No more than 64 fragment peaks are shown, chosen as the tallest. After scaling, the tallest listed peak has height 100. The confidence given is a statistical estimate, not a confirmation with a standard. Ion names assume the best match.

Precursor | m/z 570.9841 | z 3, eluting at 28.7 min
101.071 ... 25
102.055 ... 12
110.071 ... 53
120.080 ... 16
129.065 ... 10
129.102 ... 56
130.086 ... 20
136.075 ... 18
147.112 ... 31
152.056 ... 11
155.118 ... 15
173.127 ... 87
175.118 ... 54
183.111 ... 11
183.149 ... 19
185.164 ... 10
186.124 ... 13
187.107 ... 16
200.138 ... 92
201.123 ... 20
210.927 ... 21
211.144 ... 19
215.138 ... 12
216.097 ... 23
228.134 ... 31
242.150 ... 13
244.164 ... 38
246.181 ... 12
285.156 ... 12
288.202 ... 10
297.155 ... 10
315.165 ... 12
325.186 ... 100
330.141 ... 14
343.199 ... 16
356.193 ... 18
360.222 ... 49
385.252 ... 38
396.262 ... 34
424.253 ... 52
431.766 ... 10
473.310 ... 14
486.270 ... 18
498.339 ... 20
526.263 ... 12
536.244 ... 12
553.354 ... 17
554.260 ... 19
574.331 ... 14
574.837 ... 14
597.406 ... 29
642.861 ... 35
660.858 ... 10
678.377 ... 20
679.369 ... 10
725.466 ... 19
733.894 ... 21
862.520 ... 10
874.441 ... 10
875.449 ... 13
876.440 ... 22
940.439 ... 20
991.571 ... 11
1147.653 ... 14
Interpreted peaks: 175.118: y(1)+ | 288.202: y(2)+ | 385.252: y(3)+ | 498.339: y(4)+ | 597.406: y(5)+ | 725.466: y(6)+ | 862.520: y(7)+ | 431.766: y(7)++ | 991.571: y(8)+ | 1147.653: y(10)+ | 574.331: y(10)++ | 642.861: y(11)++ | 678.377: y(12)++ | 228.134: b(2)+ | 356.193: b(3)+ | 733.894: y(13)-NH3++ | 200.138: a(2)+ | 101.071: imm Q | 102.055: imm E | 110.071: imm H | 574.837: y(10)++ isotope
Peptide matches:
#1 NIQAHGVEHQVIPIR	confident
Mods: none
Error: -1.2 ppm
Share of listed intensity explained: 36%

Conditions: Proteins were proteolysed with trypsin. Run on Q Exactive HF-X.